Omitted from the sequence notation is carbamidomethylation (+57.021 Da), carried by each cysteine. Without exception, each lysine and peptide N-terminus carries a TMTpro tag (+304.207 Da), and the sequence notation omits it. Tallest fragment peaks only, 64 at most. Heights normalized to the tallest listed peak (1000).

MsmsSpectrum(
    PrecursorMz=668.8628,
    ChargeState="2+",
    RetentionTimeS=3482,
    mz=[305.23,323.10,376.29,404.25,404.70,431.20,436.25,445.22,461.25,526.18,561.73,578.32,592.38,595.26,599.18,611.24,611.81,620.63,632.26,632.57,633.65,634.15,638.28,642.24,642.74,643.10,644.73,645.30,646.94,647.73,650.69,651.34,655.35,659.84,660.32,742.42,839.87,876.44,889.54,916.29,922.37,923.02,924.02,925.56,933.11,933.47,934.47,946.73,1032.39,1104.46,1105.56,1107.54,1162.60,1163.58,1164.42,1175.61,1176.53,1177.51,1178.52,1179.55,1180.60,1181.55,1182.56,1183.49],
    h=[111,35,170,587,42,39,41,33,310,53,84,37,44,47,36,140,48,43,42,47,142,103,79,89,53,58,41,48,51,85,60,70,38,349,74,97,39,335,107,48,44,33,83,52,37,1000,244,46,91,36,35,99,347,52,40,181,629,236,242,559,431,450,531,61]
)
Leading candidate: VGPPSFGSER
Reliability: very high, 99%
Elemental formula: C53[13C]7H94N14[15N]2O18
Mass error: +0.2 ppm
Matched intensity: 40%
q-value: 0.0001
Protein match: Mini-circle protein (KY5_7656c, A0A291QMG2)
Species: Streptomyces formicae
Observed mass: 1335.711 Da
Order not fixed by the main ion series: G7-E9
Annotation: 595.26 y5, 876.44 y8 +PPS, 933.47 y9 +G, 404.25 b1 +V, 461.25 b2 +G, 655.35 b4 +PP, 742.42 b5 +S, 889.54 b6 +F, 1162.60 b9 +GSE, 431.20 y4-NH3, 578.32 y5-NH3, 376.29 a1, 659.84 precursor-H2O^2+, 934.47 y9 M+1, 1163.58 b9 M+1

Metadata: The sample material stems from Streptomyces formicae. Experimental condition: material: whole-cell biomass; medium: SFM agar; time: 5 days growth. Protease used: trypsin. Instrument used: Orbitrap Eclipse. Fragmentation used: CID. Low-resolution MS/MS; allow 0.5 m/z on fragment masses.